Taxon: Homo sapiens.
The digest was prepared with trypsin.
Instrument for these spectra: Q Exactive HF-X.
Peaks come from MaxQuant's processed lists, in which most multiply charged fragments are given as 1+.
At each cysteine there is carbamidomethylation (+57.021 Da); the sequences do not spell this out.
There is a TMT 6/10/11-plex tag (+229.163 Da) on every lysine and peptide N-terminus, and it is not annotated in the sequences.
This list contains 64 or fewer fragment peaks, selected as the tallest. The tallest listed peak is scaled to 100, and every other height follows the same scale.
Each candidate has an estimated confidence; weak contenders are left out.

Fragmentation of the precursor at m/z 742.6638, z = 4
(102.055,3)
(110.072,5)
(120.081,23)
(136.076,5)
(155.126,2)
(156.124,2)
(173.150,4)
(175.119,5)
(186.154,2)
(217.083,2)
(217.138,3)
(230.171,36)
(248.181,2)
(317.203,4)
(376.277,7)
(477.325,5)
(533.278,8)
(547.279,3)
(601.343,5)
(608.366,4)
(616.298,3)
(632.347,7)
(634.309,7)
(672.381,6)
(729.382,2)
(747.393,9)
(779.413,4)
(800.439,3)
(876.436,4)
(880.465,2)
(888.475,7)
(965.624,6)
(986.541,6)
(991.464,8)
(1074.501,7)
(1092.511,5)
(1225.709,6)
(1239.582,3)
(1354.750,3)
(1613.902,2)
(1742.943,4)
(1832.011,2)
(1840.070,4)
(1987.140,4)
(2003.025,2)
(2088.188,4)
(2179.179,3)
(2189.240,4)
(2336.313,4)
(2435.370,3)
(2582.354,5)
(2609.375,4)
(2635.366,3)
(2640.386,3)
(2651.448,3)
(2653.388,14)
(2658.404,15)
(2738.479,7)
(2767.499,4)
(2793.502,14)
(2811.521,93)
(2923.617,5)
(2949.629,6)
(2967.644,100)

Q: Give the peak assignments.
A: 376.277 [y1+ +K], 477.325 [y2+ +T], 608.366 [y3+ +M], 965.624 [y4+ +K], 1225.709 [y6+ +ME], 1354.750 [y7+ +E], 1840.070 [y9+ +KQ], 1987.140 [y10+ +F], 2088.188 [y11+ +T], 2189.240 [y12+ +T], 2336.313 [y13+ +F], 2435.370 [y14+ +V], 2651.448 [y16+ +SE], 317.203 [b1+ +S], 533.278 [b3+ +SE], 632.347 [b4+ +V], 779.413 [b5+ +F], 880.465 [b6+ +T], 1613.902 [b10+], 1742.943 [b11+ +E], 2003.025 [b13+ +ME], 2967.644 [precursor+], 747.393 [int(EMEK)], 102.055 [imm(E)], 120.081 [imm(F)], 230.171 [whole tag]

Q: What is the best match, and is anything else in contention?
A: SSEVFTTFKQEMEKMTK, probability 99%

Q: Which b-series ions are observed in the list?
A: b1, b3, b4, b5, b6, b10, b11 and b13.